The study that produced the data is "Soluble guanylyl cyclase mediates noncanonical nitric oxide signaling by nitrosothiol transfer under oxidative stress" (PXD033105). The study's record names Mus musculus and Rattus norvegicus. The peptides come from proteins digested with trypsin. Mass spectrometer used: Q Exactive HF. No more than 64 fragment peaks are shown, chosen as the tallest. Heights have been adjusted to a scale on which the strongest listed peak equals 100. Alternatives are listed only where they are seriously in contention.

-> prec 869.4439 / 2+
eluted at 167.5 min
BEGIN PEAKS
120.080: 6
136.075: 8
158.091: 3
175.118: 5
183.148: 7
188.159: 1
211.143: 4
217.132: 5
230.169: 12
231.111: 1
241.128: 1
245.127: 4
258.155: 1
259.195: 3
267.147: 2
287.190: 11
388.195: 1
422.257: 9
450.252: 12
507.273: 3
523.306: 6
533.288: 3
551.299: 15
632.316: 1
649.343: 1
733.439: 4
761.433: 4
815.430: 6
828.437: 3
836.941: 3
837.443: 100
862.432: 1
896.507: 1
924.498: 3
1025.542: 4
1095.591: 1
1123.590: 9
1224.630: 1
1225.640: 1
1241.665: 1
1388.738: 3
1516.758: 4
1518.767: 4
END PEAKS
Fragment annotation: F immonium at 120.080; Y immonium at 136.075; y1-17 at 158.091; y1 at 175.118; tag ion at 230.169; y2-64 at 258.155; a1 at 259.195; b1 at 287.190; a2 at 422.257; b2 at 450.252; a3 at 523.306; b3-18 at 533.288; b3 at 551.299; y5-64 at 649.343; a5 at 733.439; b5 at 761.433; precursor-64^2 at 837.443; a6 at 896.507; b6 at 924.498; b7 at 1025.542; y9-64 at 1123.590; y10-64 at 1224.630; y10-64 13C at 1225.640
Putative peptide: (+229.16)-GYTPIYTPFFM(+15.99)R
How sure: 99%
Chemical formula: C81[13C]4H121N16[15N]O20S
Theoretical neutral mass: 1736.8799 Da
Intensity explained: 80%
Bond coverage: 7 of 11